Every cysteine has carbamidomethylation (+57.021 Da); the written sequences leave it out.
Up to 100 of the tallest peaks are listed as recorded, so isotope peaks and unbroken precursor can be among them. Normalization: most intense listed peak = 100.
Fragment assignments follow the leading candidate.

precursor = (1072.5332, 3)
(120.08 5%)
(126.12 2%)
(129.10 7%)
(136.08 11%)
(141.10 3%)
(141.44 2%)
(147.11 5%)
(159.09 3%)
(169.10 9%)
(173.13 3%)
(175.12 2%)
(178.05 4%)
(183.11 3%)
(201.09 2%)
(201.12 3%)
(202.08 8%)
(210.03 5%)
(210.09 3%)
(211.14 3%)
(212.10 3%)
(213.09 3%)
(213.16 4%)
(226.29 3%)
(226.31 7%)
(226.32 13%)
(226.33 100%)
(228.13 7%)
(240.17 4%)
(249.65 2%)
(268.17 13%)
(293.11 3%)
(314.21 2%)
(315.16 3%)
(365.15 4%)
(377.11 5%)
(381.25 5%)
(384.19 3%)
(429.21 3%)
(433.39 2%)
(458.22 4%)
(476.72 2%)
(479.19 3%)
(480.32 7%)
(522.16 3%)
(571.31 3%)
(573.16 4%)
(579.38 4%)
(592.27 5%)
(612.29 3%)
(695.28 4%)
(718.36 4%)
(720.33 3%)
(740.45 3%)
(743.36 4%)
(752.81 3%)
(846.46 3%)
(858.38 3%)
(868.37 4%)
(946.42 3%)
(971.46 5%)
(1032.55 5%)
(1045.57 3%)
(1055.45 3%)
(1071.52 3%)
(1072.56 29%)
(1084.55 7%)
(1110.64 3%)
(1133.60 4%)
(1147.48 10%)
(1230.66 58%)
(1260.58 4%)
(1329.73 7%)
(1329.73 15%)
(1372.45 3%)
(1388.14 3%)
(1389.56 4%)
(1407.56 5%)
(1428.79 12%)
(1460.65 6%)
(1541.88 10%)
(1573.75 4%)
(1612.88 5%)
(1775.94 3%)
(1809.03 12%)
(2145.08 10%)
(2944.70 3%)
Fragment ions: 120.08 = imm. F, 129.10 = y(1)-H2O, 136.08 = imm. Y, 147.11 = y(1), 228.13 = b(2), 268.17 = int. PAV, 315.16 = b(3), 365.15 = int. SNY, 377.11 = int. CDT, 381.25 = int. PAVI, 429.21 = b(4), 479.19 = int. NSNY, 480.32 = int. PAVIV, 579.38 = int. PAVIVV, 592.27 = b(5), 718.36 = y(6), 846.46 = y(7), 868.37 = b(7), 1032.55 = y(9), 1133.60 = y(10), 1230.66 = y(11), 1329.73 = y(12), 1407.56 = b(11), 1428.79 = y(13), 1541.88 = y(14), 1809.03 = y(17)
First choice: INSNYEFCDTYPAVIVVPTSVKDDDLLK, 0.99
Molecular formula: C144H223N33O48S | Theoretical neutral mass: 3214.5744 Da | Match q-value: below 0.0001 | Protein: phosphatidylinositol-3,5-bisphosphate 3-phosphatase (Mtmr1, A0A8I5Y1D5) | Location: 275-302 | Organism: Rattus norvegicus
Likely co-fragmented peptide: VTEQLIEAISNGDFESYTK (2+), giving 201.12 = b(2), 458.22 = b(4), 571.31 = b(5), 946.42 = y(8), 1147.48 = y(10), 1260.58 = y(11), 1460.65 = y(13)

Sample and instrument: This sample is of Rattus norvegicus origin. Conditions of this sample: strain: Brown Norway; material: visual cortex. The protease used was trypsin. For these measurements the instrument was Orbitrap Exploris 480.